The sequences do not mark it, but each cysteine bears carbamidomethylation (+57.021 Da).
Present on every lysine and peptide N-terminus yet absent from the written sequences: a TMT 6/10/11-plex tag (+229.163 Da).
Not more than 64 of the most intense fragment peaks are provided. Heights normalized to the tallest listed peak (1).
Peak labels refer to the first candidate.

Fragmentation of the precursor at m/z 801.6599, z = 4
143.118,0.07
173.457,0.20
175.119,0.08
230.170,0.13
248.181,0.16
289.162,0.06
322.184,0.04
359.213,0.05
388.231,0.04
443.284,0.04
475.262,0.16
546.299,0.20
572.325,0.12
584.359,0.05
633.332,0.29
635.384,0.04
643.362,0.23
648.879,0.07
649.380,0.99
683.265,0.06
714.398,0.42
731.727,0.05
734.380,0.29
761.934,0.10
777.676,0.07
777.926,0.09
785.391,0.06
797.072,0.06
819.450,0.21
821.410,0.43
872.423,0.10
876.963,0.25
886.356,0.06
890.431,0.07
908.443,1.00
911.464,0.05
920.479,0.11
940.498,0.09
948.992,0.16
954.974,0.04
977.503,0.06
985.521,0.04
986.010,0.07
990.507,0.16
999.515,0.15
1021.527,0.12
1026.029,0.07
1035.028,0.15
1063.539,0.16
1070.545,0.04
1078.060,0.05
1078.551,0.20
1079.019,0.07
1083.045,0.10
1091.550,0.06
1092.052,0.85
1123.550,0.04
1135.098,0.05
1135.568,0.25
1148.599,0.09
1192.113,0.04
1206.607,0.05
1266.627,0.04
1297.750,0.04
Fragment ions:
m/z 175.119: y1
m/z 289.162: y2
m/z 388.231: y3
m/z 475.262: y4
m/z 546.299: y5
m/z 633.332: y6
m/z 734.380: y7
m/z 821.410: y8
m/z 908.443: y9
m/z 1021.527: y10
m/z 1078.551: y11
m/z 1135.568: y12
m/z 1206.607: y13
m/z 443.284: b2
m/z 572.325: b3
m/z 643.362: b4
m/z 714.398: b5
m/z 940.498: b7
m/z 1297.750: b8
m/z 649.380: b8(2+)
m/z 761.934: b10(2+)
m/z 819.450: b11(2+)
m/z 876.963: b12(2+)
m/z 920.479: b13(2+)
m/z 948.992: b14(2+)
m/z 999.515: b15(2+)
m/z 1035.028: b16(2+)
m/z 1063.539: b17(2+)
m/z 1092.052: b18(2+)
m/z 1148.599: b19(2+)
m/z 1192.113: b20(2+)
m/z 890.431: y9-H2O
m/z 911.464: b13-H2O(2+)
m/z 990.507: b15-H2O(2+)
m/z 1026.029: b16-H2O(2+)
m/z 1083.045: b18-H2O(2+)
m/z 584.359: internal PEK
m/z 230.170: intact tag
Sequence: VNEAAPEKPQDDSGTAGGISSTSASVNR
Estimated confidence: 99%
Close rivals: none
Modifications: only the fixed ones
Chemical formula: C126[13C]8H221N37[15N]2O51
Precursor error: -0.1 ppm
Backbone bonds with an ion: 24 of 27
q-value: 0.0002
Protein: E3 ubiquitin-protein ligase UBR4 (UBR4, Q5T4S7)
Measured neutral mass: 3202.610 Da
Stretches of unproven order: V1-N2, P6-E7, P9-Q10

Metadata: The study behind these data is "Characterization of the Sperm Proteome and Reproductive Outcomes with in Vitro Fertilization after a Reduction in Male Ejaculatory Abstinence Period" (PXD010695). Sample organism: Homo sapiens. Experimental condition: material: sperm from semen; clinical group: normal. The digesting enzyme was trypsin. Spectra from Orbitrap Fusion, fragmentation method HCD.